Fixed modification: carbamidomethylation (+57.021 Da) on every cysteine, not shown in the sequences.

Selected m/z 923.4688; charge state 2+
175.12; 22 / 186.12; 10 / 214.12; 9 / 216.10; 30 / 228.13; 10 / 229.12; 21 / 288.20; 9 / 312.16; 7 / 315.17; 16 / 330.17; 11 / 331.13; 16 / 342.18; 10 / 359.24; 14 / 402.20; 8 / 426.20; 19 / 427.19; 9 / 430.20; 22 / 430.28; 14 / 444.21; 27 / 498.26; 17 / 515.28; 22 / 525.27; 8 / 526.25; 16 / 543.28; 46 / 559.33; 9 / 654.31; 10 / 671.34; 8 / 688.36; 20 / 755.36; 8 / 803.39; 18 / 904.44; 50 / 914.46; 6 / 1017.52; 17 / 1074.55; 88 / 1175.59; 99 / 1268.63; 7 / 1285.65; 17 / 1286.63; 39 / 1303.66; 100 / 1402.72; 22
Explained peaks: 175.12 is y_1+, 186.12 is int(NV-CO), 214.12 is int(NV), 216.10 is int(TN), 228.13 is int(VQ), 229.12 is b_2+, 288.20 is y_2+, 312.16 is b_3-H2O+, 315.17 is int(TNV), 330.17 is b_3+, 331.13 is int(DTN), 342.18 is int(NVQ), 359.24 is y_3+, 426.20 is b_4-H2O+, 427.19 is b_4-NH3+, 430.20 is int(DTNV), 430.28 is y_4+, 444.21 is b_4+, 515.28 is a_5+, 525.27 is b_5-H2O+, 526.25 is b_5-NH3+, 543.28 is b_5+, 559.33 is y_5+, 654.31 is b_6-NH3+, 671.34 is b_6+, 688.36 is y_6+, 755.36 is b_7-NH3+, 803.39 is y_7+, 904.44 is y_8+, 914.46 is parent-H2O++, 1017.52 is y_9+, 1074.55 is y_10+, 1175.59 is y_11+, 1285.65 is y_12-H2O+, 1286.63 is y_12-NH3+, 1303.66 is y_12+, 1402.72 is y_13+
Rank 1: LDTNVQTGLTDEEAAIR
Confidence in the match: 0.99
Next best: n/a
Mods: none | Formula: C76H128N22O31 | Precursor error: +6.2 ppm | Bond coverage: 15 of 16 | Organism: Nematostella vectensis | Measured neutral mass: 1844.923 Da | Order not fixed by the main ion series: L1-D2

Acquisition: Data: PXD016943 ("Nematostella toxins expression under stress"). Sample origin: Nematostella vectensis. Experimental condition: material: whole polyps (3 females pooled); strain: North Carolina population; treatment: control (20 °C, normal conditions). Enzyme: trypsin. MS instrument: Q Exactive | fragmentation: HCD.